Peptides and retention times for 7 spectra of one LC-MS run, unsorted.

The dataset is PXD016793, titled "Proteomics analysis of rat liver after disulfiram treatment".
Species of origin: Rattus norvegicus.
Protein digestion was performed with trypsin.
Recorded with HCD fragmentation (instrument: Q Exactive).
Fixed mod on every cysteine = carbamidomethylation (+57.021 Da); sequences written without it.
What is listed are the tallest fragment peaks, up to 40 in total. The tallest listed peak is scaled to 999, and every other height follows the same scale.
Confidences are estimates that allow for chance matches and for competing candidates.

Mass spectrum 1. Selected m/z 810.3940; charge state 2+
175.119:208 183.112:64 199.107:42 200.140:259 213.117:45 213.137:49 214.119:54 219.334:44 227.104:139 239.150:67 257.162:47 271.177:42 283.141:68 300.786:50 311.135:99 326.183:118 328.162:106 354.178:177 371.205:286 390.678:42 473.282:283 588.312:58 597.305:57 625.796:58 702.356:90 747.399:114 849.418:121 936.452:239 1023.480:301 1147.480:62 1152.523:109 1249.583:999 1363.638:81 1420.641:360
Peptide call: AKGNPESSFNDANLR
ID confidence: 0.99
Not ruled out: nothing close
Peak assignments: 175.119 -> y(1) | 473.282 -> y(4) | 588.312 -> y(5) | 702.356 -> y(6) | 849.418 -> y(7) | 936.452 -> y(8) | 1023.480 -> y(9) | 1152.523 -> y(10) | 1249.583 -> y(11) | 1363.638 -> y(12) | 1420.641 -> y(13) | 200.140 -> b(2) | 257.162 -> b(3) | 371.205 -> b(4) | 597.305 -> b(6) | 1147.480 -> b(11) | 271.177 -> y(2)-NH3 | 183.112 -> b(2)-NH3 | 239.150 -> b(3)-H2O | 354.178 -> b(4)-NH3 | 199.107 -> PE-CO internal | 227.104 -> PE internal
RT (min): 52.5

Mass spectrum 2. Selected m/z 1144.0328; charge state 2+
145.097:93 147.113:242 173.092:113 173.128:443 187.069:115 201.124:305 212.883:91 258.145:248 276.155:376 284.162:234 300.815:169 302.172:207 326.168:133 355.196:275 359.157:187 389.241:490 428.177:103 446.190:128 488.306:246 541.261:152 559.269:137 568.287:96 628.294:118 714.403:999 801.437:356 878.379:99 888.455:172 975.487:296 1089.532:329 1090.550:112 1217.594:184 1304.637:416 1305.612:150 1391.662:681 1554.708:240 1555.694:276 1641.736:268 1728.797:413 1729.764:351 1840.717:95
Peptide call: SITAGESSYSSQNSSSPEVIEK
ID confidence: 0.99
Not ruled out: nothing close
Peak assignments: 147.113 -> y(1) | 276.155 -> y(2) | 389.241 -> y(3) | 488.306 -> y(4) | 714.403 -> y(6) | 801.437 -> y(7) | 888.455 -> y(8) | 975.487 -> y(9) | 1089.532 -> y(10) | 1217.594 -> y(11) | 1304.637 -> y(12) | 1391.662 -> y(13) | 1554.708 -> y(14) | 1641.736 -> y(15) | 1728.797 -> y(16) | 201.124 -> b(2) | 302.172 -> b(3) | 559.269 -> b(6) | 258.145 -> y(2)-H2O | 284.162 -> b(3)-H2O | 355.196 -> b(4)-H2O | 541.261 -> b(6)-H2O | 628.294 -> b(7)-H2O | 878.379 -> b(9)-H2O | 173.128 -> a(2) | 145.097 -> TA-CO internal | 173.092 -> TA internal | 187.069 -> GE internal | 326.168 -> PEV internal | 359.157 -> TAGE internal
RT (min): 67.9

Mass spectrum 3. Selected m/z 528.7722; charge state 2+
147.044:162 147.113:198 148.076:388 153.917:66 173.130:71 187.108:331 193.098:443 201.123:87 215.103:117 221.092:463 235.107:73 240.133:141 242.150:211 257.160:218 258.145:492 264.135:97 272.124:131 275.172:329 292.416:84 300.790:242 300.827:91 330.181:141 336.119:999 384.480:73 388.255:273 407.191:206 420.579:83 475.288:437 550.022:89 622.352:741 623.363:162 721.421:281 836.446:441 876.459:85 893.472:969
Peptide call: YGDVFSLQK
ID confidence: 0.99
Not ruled out: nothing close
Peak assignments: 147.113 -> y(1) | 275.172 -> y(2) | 388.255 -> y(3) | 475.288 -> y(4) | 622.352 -> y(5) | 721.421 -> y(6) | 836.446 -> y(7) | 893.472 -> y(8) | 221.092 -> b(2) | 336.119 -> b(3) | 257.160 -> y(2)-H2O | 258.145 -> y(2)-NH3 | 193.098 -> a(2) | 173.130 -> SL-CO internal | 187.108 -> DV-CO internal | 201.123 -> SL internal | 215.103 -> DV internal | 235.107 -> FS internal | 242.150 -> LQ internal | 272.124 -> GDV internal
RT (min): 81.7

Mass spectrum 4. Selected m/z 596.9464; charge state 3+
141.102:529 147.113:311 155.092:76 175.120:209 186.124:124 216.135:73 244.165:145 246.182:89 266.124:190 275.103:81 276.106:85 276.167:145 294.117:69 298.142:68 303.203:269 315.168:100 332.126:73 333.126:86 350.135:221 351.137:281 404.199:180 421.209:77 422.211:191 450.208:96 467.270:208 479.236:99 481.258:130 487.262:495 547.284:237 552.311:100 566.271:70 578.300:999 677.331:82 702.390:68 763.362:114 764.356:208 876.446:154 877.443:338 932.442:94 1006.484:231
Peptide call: HQNVSYQDDSKPSQR
ID confidence: 0.99
Not ruled out: nothing close
Peak assignments: 175.120 -> y(1) | 487.262 -> y(4) | 702.390 -> y(6) | 932.442 -> y(8) | 266.124 -> b(2) | 479.236 -> b(4) | 566.271 -> b(5)
RT (min): 25.3

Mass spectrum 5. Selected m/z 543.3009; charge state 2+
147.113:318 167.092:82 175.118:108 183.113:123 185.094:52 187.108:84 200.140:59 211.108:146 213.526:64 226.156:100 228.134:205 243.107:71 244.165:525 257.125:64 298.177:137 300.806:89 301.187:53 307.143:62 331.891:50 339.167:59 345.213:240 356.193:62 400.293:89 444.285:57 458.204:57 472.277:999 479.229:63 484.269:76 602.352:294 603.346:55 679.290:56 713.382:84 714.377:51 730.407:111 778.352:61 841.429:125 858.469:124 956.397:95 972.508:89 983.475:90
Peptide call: LNQQGTVTPK
ID confidence: 0.99
Not ruled out: nothing close
Peak assignments: 147.113 -> y(1) | 244.165 -> y(2) | 345.213 -> y(3) | 444.285 -> y(4) | 602.352 -> y(6) | 730.407 -> y(7) | 858.469 -> y(8) | 972.508 -> y(9) | 228.134 -> b(2) | 356.193 -> b(3) | 226.156 -> y(2)-H2O | 713.382 -> y(7)-NH3 | 841.429 -> y(8)-NH3 | 211.108 -> b(2)-NH3 | 339.167 -> b(3)-NH3 | 200.140 -> a(2) | 243.107 -> NQ internal | 257.125 -> QQ internal | 298.177 -> VTP internal
RT (min): 31.5

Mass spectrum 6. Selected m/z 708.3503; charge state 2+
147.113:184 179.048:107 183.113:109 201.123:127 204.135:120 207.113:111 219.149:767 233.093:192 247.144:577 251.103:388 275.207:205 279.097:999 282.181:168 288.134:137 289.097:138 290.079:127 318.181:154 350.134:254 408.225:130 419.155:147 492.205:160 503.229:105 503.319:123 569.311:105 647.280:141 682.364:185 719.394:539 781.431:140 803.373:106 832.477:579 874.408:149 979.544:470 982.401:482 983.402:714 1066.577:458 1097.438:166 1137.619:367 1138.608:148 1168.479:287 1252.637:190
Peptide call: YDASFITDEVKK
ID confidence: 0.90
Not ruled out: nothing close
Peak assignments: 147.113 -> y(1) | 275.207 -> y(2) | 503.319 -> y(4) | 719.394 -> y(6) | 832.477 -> y(7) | 979.544 -> y(8) | 1066.577 -> y(9) | 1137.619 -> y(10) | 569.311 -> y(10)++ | 1252.637 -> y(11) | 279.097 -> b(2) | 350.134 -> b(3) | 408.225 -> y(7)-NH3++ | 419.155 -> b(4)-H2O | 251.103 -> a(2)
RT (min): 81.1

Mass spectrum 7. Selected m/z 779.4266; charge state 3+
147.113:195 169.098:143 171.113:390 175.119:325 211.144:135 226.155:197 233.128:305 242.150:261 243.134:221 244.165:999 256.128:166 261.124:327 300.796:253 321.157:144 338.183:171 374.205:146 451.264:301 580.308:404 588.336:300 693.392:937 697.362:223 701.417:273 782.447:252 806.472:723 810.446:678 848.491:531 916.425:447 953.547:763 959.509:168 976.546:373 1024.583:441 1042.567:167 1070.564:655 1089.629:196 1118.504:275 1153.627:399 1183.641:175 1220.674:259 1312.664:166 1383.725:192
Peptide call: LSDRPQLPYLEAFILEIYR
ID confidence: 0.99
Not ruled out: nothing close
Peak assignments: 175.119 -> y(1) | 338.183 -> y(2) | 451.264 -> y(3) | 580.308 -> y(4) | 693.392 -> y(5) | 806.472 -> y(6) | 953.547 -> y(7) | 1024.583 -> y(8) | 1153.627 -> y(9) | 697.362 -> b(6) | 810.446 -> b(7) | 1070.564 -> b(9) | 1183.641 -> b(10) | 1383.725 -> b(12) | 321.157 -> y(2)-NH3 | 782.447 -> a(7) | 1042.567 -> a(9) | 211.144 -> LP internal | 233.128 -> PY-CO internal | 242.150 -> QL internal | 243.134 -> LE internal | 261.124 -> PY internal | 374.205 -> LPY internal
RT (min): 135.9